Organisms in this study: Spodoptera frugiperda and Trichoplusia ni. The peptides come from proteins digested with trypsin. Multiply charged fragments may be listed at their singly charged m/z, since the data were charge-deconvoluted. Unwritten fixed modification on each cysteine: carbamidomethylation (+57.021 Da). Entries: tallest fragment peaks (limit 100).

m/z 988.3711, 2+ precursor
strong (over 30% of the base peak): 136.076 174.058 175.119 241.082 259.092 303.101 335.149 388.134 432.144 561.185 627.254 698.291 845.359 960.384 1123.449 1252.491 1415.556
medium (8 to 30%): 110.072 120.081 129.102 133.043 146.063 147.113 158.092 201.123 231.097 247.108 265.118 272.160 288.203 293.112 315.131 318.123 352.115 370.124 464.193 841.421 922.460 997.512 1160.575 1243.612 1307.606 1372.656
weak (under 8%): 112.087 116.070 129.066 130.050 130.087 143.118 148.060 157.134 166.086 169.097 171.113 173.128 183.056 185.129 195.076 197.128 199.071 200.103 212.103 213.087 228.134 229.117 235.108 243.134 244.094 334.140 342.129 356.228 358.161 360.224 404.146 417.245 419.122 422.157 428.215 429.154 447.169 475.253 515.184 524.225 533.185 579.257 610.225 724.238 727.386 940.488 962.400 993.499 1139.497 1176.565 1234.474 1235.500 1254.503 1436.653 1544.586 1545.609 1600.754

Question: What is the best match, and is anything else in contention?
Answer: (ac)-MEEEYEYDFAYECR [99%]

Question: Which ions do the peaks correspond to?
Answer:
y1: 175.119
y2: 335.149
y3: 464.193
y4: 627.254
y5: 698.291
y6: 845.359
y7: 960.384
y8: 1123.449
y9: 1252.491
y10: 1415.556
y11: 1544.586
b1: 174.058
b2: 303.101
b3: 432.144
b4: 561.185
y1-NH3: 158.092
y2-NH3: 318.123
y3-NH3: 447.169
y4-NH3: 610.225
y9-H2O: 1234.474
a1: 146.063
a3: 404.146
int EE-CO: 231.097
int AY: 235.108
int EE-H2O: 241.082
int EE: 259.092
int EY-CO: 265.118
int EY: 293.112
int DFA: 334.140
int EEE-H2O: 370.124
int EEE: 388.134
int EEY: 422.157
immonium R-NH3: 112.087
immonium F: 120.081
immonium C(cam): 133.043
immonium Y: 136.076

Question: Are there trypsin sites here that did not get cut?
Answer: No missed cleavages.

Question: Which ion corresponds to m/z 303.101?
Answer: It is b2 at m/z 303.101: the first 2 residues (ME), charge 1+.

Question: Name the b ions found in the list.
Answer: b1, b2, b3 and b4.